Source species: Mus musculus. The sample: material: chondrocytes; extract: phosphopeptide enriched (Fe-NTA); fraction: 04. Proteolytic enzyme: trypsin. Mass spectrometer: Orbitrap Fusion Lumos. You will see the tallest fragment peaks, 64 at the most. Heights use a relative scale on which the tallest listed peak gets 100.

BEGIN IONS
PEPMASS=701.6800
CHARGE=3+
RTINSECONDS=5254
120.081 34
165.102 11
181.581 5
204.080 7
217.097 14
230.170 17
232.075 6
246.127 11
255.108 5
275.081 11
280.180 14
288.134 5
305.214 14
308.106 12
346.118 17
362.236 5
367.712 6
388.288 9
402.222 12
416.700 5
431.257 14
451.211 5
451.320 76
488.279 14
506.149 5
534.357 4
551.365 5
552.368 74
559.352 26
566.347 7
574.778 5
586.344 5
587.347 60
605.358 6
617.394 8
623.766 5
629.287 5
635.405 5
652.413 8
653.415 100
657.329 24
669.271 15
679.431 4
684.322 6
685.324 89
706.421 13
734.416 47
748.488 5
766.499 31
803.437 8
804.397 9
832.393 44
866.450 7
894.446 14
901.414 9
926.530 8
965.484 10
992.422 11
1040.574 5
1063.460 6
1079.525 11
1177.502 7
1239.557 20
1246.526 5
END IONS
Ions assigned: y1+ = 451.320; y2+ = 552.368; y3+ = 653.415; y4+ = 766.499; y5+ = 926.530; y6+ = 1040.574; b1+ = 362.236; b4+ = 685.324; b5+ = 832.393; b6+ = 992.422; b7+ = 1063.460; b8+ = 1177.502; y2-H2O+ = 534.357; y3-H2O+ = 635.405; y4-H2O+ = 748.488; b2-H3PO4+ = 431.257; b3-H3PO4+ = 488.279; b4-H3PO4+ = 587.347; b5-H3PO4+ = 734.416; b6-H3PO4+ = 894.446; b7-H3PO4+ = 965.484; b8-H3PO4+ = 1079.525; b9-H3PO4+ = 1239.557; a4+ = 657.329; a5+ = 804.397; internal C(cam)A-CO = 204.080; internal C(cam)A = 232.075; internal NC(cam) = 275.081; internal FC(cam) = 308.106; internal C(cam)AN = 346.118; internal C(cam)ANC(cam) = 506.149; Imm-F = 120.081; tag ion = 305.214
Peptide call: (tmtpro)-GS(ph)GVFC(cam)ANC(cam)LTTK(tmtpro)
Probability correct: 99%
Competing matches: n/a
Mods: a TMTpro tag on the N-terminus, phosphorylation on S2, carbamidomethylation on C6, carbamidomethylation on C9 and a TMTpro tag on K13 | Error: -0.2 ppm | Bonds covered: 10 of 12 | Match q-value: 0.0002 | Neutral mass: 2102.018 Da